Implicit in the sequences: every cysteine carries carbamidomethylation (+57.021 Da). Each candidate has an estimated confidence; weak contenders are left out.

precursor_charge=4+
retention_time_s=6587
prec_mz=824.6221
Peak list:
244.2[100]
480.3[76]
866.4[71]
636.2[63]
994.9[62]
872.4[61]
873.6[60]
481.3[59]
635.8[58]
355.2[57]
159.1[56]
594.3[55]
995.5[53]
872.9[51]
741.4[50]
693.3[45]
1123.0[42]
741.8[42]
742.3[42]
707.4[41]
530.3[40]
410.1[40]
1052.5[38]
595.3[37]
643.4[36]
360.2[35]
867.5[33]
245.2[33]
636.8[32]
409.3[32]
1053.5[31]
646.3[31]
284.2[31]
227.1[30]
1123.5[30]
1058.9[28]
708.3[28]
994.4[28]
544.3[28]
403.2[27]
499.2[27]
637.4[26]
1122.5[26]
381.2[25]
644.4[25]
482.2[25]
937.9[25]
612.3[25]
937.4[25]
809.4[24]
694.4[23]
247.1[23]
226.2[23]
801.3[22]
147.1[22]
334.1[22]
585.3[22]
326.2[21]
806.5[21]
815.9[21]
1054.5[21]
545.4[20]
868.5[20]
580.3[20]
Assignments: y1 +K at 147.1 | y2 +P at 244.2 | y5 +CLE at 646.3 | y6 +Y at 809.4 | y7 +G at 866.4 | y8 +W at 1052.5 | b6^2+ at 326.2 | b8^2+ +WC at 499.2 | b10^2+ +AT at 585.3 | b11^2+ +T at 635.8 | b13^2+ +PN at 741.4 | b15^2+ +FD at 872.4 | b17^2+ +ED at 994.9 | b18^2+ +Q at 1058.9 | b19^2+ +Q at 1122.5 | b4-17 at 381.2 | a2 or y2-18 at 226.2 | b16^2+ or b23^3+ at 937.4 | immonium W at 159.1 | y7 iso1 at 867.5 | y8 iso1 at 1053.5
Candidates:
* RPGSRPWCATTPNFDEDQQWGYCLEPK (firm, 99%)
Modified residues: only the fixed ones | Error: -0.6 ppm | Bond coverage: 14 of 26 | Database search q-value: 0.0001 | From protein: Coagulation factor XII (F12, Q80YC5) | Taxon: Mus musculus | Neutral mass: 3294.459 Da | Order not fixed by the main ion series: R1-P6, W7-C8, A9-T10, P12-N13, F14-D15, E16-D17, C23-E25

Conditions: Origin (species): Mus musculus. Protease used: trypsin. Fragment masses are of low resolution, good to about 0.5 m/z.